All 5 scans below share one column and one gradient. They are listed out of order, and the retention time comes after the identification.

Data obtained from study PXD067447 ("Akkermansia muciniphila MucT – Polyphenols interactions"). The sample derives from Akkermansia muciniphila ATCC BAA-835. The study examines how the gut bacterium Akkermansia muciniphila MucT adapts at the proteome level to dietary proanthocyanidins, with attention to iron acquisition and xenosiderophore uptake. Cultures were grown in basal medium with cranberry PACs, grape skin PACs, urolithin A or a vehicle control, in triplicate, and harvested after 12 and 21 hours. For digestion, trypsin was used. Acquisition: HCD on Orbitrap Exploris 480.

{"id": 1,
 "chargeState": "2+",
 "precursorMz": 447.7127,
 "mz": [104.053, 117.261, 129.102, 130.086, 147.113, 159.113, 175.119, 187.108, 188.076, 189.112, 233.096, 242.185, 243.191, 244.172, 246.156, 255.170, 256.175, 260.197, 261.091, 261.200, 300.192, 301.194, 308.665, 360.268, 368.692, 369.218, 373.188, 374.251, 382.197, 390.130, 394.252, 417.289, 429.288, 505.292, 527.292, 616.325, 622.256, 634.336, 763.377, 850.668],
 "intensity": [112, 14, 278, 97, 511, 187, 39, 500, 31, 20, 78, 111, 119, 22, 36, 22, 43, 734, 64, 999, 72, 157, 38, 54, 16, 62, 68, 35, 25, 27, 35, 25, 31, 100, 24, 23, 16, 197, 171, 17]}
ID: MEEMKAR (confident, 99%)
Matched peaks:
- y5, 634.336
- y6, 763.377
- M immonium, 104.053
- y4, 505.292
- a2, 233.096
- y6-H2O 2+, 373.188
- b2, 261.091
- y1, 175.119
- y5-H2O 2+, 308.665
- y2, 246.156
- y3, 374.251
- b3, 390.130
- y5-H2O, 616.325
RT (min): 7.8

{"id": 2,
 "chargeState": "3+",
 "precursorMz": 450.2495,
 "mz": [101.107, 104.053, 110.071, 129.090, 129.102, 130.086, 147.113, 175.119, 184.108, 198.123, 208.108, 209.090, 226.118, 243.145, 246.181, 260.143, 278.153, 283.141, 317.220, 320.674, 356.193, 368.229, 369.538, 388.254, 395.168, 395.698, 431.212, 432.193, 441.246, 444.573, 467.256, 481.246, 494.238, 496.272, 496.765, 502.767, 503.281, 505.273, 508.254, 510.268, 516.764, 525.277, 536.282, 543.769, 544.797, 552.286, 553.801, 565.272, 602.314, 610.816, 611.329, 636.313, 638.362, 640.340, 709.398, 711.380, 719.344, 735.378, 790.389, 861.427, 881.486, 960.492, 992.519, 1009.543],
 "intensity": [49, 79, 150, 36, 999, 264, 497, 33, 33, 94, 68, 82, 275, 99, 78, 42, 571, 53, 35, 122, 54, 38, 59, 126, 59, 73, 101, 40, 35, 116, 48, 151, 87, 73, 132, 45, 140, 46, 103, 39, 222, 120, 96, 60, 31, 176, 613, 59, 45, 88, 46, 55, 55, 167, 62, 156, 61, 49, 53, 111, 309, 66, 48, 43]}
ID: KNPQGLAHDAAVK (confident, 99%)
Matched peaks:
- y1-H2O, 129.102
- y11 2+, 553.801
- y1, 147.113
- y9, 881.486
- b2-NH3, 226.118
- y1-NH3, 130.086
- b10 2+, 516.764
- b11 2+, 552.286
- y6, 640.340
- y7, 711.380
- b9 2+, 481.246
- H immonium, 110.071
- y5, 503.281
- y10-NH3 2+, 496.765
- y4, 388.254
- y6 2+, 320.674
- b5, 525.277
- p-NH3 3+, 444.573
- b5-NH3, 508.254
- b2, 243.145
- y12 2+, 610.816
- y2, 246.181
- y10-H2O 2+, 496.272
- b7, 709.398
- b11-NH3 2+, 543.769
- y11 3+, 369.538
- internal-AHDA, 395.168
- b6, 638.362
- y7 2+, 356.193
- internal-PQG, 283.141
- a1, 101.107
- y10-NH3, 992.519
- y10 2+, 505.273
- y12-NH3 2+, 602.314
- y10, 1009.543
- y3, 317.220
- y9 2+, 441.246
- y11-H2O 2+, 544.797
RT (min): 8.5

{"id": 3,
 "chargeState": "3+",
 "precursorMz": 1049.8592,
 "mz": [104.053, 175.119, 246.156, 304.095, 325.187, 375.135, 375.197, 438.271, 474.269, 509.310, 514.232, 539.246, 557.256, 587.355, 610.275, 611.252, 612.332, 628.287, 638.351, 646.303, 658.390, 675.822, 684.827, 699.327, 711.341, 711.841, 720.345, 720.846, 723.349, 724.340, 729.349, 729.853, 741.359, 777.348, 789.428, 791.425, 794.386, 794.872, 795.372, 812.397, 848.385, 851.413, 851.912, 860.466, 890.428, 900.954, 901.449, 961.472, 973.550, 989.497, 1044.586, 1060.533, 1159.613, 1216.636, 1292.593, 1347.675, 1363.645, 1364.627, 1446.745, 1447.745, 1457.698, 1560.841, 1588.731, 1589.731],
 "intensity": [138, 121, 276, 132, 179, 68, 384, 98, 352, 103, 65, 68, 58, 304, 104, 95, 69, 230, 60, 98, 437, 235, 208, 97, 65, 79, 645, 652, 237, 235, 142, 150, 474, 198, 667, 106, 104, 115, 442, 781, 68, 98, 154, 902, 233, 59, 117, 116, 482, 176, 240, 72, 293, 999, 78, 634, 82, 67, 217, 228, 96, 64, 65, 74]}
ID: EACPLNLAPTSSTTAMLVMGDALAMALVEAR (confident, 99%)
Matched peaks:
- y12, 1216.636
- y8, 860.466
- b8, 812.397
- y7, 789.428
- y13, 1347.675
- y9, 973.550
- b7, 741.359
- b8-NH3, 795.372
- y6, 658.390
- y3, 375.197
- y4, 474.269
- y5, 587.355
- y11, 1159.613
- y2, 246.156
- y10, 1044.586
- b7-H2O, 723.349
- b7-NH3, 724.340
- y14 isotope, 1447.745
- y14, 1446.745
- internal-PLN, 325.187
- M immonium, 104.053
- b3, 304.095
- y1, 175.119
- b8-H2O, 794.386
- internal-PLNLA, 509.310
- internal-PLNL, 438.271
- b15, 1457.698
- b6-NH3, 611.252
- b16 isotope, 1589.731
- y21-H2O 2+, 1060.533
- internal-MGDA, 375.135
- b5, 514.232
- b16, 1588.731
RT (min): 57.2

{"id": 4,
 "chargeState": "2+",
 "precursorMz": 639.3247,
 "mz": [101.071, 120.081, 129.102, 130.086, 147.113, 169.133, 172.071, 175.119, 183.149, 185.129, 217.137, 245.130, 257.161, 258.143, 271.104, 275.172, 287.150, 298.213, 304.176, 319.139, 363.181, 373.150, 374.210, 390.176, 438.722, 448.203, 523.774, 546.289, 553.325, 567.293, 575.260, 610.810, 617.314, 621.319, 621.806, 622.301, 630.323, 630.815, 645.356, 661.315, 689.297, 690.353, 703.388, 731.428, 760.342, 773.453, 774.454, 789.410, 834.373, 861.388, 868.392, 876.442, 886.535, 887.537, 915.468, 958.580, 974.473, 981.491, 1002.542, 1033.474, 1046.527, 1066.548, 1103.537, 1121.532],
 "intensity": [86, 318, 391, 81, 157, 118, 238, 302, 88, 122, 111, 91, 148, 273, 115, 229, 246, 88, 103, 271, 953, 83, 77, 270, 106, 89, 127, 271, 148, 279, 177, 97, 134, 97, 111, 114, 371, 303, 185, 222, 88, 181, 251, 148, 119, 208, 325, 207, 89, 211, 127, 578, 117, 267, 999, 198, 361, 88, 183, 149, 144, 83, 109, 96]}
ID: FRLTANPDMGR (confident, 99%)
Matched peaks:
- b8, 915.468
- y3, 363.181
- p-H2O 2+, 630.323
- y9, 974.473
- F immonium, 120.081
- p-NH3 2+, 630.815
- y1, 175.119
- b6, 703.388
- b2-NH3, 287.150
- y8, 861.388
- y5, 575.260
- y7, 760.342
- b10, 1103.537
- b2, 304.176
- y6, 689.297
Probably co-isolated: GNFAIKVGVDQK, 2+, precursor 638.36. Ions: y1 147.113, b2 172.071, y2 275.172, b3 319.139, b4 390.176, y5 546.289, y6 645.356, y7 773.453, y8 886.535
RT (min): 20.7

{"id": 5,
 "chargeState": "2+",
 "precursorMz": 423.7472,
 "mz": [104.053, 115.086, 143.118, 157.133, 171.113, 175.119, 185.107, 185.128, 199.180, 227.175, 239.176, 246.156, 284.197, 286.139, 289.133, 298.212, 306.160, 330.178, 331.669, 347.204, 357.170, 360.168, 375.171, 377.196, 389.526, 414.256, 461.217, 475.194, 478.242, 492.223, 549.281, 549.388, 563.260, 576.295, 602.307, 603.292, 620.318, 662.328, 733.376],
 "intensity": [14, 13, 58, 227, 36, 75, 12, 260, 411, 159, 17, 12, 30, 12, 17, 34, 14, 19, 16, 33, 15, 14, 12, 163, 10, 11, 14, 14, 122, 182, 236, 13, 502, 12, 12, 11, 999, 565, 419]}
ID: LLAAMTAR (confident, 99%)
Matched peaks:
- y6, 620.318
- a2, 199.180
- y5, 549.281
- b2, 227.175
- y4, 478.242
- y1, 175.119
- b3, 298.212
- y3, 347.204
- y3-NH3, 330.178
- y4-NH3, 461.217
- M immonium, 104.053
- y6-H2O, 602.307
- y2, 246.156
- internal-AAMT, 375.171
- y6-NH3, 603.292
Probably co-isolated: LAVADAMR, 2+, precursor 423.73. Ions: b2 185.128, b3 284.197, y2 306.160, y3 377.196, y4 492.223, y5 563.260, y6 662.328
RT (min): 18.5